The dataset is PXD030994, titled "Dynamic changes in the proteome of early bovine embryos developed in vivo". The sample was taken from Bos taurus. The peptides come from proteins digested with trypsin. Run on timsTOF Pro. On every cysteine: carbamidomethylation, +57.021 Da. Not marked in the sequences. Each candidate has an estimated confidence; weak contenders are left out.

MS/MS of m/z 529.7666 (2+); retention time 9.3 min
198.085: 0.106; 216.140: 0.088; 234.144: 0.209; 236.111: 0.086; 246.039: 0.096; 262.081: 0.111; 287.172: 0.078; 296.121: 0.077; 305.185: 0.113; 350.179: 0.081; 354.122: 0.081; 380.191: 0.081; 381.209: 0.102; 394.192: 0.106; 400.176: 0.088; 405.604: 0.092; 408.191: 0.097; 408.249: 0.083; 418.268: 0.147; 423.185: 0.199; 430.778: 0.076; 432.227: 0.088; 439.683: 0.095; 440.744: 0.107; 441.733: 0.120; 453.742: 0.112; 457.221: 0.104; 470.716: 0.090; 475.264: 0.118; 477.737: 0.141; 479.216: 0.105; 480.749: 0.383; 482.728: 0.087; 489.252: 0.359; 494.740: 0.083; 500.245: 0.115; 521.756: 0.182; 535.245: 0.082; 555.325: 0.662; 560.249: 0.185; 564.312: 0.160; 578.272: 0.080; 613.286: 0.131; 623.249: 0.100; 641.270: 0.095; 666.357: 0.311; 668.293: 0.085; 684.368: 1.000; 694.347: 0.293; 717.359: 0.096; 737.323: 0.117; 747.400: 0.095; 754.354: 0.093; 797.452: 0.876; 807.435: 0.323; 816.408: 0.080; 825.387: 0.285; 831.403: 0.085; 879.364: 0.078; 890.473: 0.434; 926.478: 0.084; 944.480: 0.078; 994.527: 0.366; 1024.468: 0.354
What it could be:
1) NM(ox)LEHLASK (prob. 99%)
PTMs: oxidation on M2
Calculated monoisotopic mass: 1057.5226 Da
Bond coverage: 7 of 8
Protein: Neutral alpha-glucosidase AB (GANAB, F1N6Y1)
Neutral mass: 1057.519 Da
Residues the ladder does not order: S8-K9
Peak labels:
198.085 → b2-CH4SO
234.144 → y2
262.081 → b2
287.172 → y3-H2O
305.185 → y3
380.191 → internal LEH
418.268 → y4
555.325 → y5
623.249 → b5-H2O
641.270 → b5
666.357 → y6-H2O
684.368 → y6
737.323 → b6-NH3
754.354 → b6
797.452 → y7
825.387 → b7
926.478 → y8-H2O
944.480 → y8